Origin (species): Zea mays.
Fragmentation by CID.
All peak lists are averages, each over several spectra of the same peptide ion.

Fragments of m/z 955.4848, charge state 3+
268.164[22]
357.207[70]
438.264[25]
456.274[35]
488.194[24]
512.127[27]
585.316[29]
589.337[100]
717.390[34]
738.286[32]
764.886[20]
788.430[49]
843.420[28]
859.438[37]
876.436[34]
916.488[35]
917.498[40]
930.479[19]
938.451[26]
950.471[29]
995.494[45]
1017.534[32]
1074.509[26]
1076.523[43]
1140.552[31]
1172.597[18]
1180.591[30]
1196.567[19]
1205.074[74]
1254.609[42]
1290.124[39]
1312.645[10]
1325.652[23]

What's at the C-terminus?
Arginine, symbol R.

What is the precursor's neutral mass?
Mass (neutral) 2863.433 Da, computed as (m/z − 1.00728) × 3.

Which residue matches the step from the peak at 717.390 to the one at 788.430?
For a gap of 71.040, the match is alanine (A), with residue mass 71.037.

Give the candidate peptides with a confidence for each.
LTAAVEQYLMEHGLQYTQAQPGLFR
Match confidence: 99%

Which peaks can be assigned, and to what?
{"y5": 589.337, "y6": 717.390, "y7": 788.430, "y8": 916.488, "y9": 1017.534, "y10": 1180.591, "y16^2": 938.451, "y18^2": 1076.523, "y19^2": 1140.552, "y20^2": 1205.074, "y21^2": 1254.609, "y22^2": 1290.124, "y23^2": 1325.652, "b4": 357.207, "b5": 456.274, "b6": 585.316, "b8": 876.436, "b19^2": 1074.509, "y20-NH3^2": 1196.567, "b3-H2O": 268.164, "b5-H2O": 438.264, "y8 M+1": 917.498}